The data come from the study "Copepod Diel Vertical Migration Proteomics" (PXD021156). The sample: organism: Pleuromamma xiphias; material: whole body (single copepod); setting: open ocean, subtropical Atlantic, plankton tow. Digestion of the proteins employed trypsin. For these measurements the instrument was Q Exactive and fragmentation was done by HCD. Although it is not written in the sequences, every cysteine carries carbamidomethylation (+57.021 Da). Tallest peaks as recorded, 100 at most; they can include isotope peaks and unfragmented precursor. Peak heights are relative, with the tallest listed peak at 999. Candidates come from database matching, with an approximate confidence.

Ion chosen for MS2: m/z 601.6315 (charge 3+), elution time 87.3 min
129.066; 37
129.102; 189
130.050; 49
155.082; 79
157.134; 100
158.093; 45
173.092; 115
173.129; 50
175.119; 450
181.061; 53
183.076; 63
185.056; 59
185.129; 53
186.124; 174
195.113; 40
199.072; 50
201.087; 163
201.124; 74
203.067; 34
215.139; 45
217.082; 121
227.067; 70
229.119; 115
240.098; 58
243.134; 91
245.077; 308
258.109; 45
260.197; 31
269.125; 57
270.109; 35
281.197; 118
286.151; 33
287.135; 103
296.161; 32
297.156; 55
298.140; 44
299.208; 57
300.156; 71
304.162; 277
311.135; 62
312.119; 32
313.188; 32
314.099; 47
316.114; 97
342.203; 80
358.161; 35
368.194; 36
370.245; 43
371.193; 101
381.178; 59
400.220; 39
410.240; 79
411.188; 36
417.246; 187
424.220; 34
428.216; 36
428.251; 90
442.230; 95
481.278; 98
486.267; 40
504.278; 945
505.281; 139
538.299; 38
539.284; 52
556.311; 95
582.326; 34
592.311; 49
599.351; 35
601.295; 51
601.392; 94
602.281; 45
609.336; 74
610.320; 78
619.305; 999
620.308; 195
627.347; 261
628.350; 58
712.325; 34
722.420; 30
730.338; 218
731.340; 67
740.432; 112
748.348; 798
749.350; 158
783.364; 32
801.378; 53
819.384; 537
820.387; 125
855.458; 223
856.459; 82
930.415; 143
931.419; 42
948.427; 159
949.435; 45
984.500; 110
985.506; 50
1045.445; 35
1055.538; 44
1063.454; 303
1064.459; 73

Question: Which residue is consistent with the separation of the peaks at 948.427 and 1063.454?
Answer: Between the peaks lies a gap of 115.027, matching aspartate (D), for which the residue mass is 115.027.

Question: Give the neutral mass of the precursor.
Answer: The m/z less the proton mass (1.00728), all multiplied by 3, is 1801.873 Da.

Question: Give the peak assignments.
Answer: 175.119 [y1 +R]; 304.162 [y2 +E]; 417.246 [y3 +L]; 504.278 [y4 +S]; 619.305 [y5 +D]; 748.348 [y6 +E]; 819.384 [y7 +A]; 948.427 [y8 +E]; 1063.454 [y9 +D]; 186.124 [b2 +GK]; 299.208 [b3 +L]; 428.251 [b4 +E]; 556.311 [b5 +Q]; 627.347 [b6 +A]; 740.432 [b7 +L]; 855.458 [b8 +D]; 984.500 [b9 +E]; 1055.538 [b10 +A]; 158.093 [y1-NH3]; 286.151 [y2-H2O]; 287.135 [y2-NH3]; 400.220 [y3-NH3]; 486.267 [y4-H2O]; 730.338 [y6-H2O]; 801.378 [y7-H2O]; 930.415 [y8-H2O]; 1045.445 [y9-H2O]; 281.197 [b3-H2O]; 410.240 [b4-H2O]; 538.299 [b5-H2O]; 539.284 [b5-NH3]; 609.336 [b6-H2O]; 610.320 [b6-NH3]; 722.420 [b7-H2O]; 599.351 [a6]; 157.134 [internal AL-CO]; 173.092 [internal EA-CO]; 173.129 [internal SL-CO]; 183.076 [internal EA-H2O]; 185.056 [internal DS-H2O]; 185.129 [internal AL]; 201.087 [internal EA]; 201.124 [internal SL]; 203.067 [internal DS]; 215.139 [internal LE-CO]; 217.082 [internal DE-CO]; 227.067 [internal DE-H2O]; 229.119 [internal LD]; 240.098 [internal EQ-H2O]; 243.134 [internal LE]; 245.077 [internal DE]; 258.109 [internal EQ]; 300.156 [internal ALD]; 313.188 [internal QAL]; 316.114 [internal DEA]; 358.161 [internal LDE]; 371.193 [internal LEQ]; 428.216 [internal QALD]; 442.230 [internal LEQA]; 505.281 [y4 13C]; 620.308 [y5 13C]; 628.350 [b6 13C]; 731.340 [y6-H2O 13C]; 749.350 [y6 13C]; 820.387 [y7 13C]; 856.459 [b8 13C]; 931.419 [y8-H2O 13C]; 949.435 [y8 13C]; 985.506 [b9 13C]; 1064.459 [y9 13C]

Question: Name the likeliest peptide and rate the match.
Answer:
1. GKLEQALDEAEDSLER (0.99)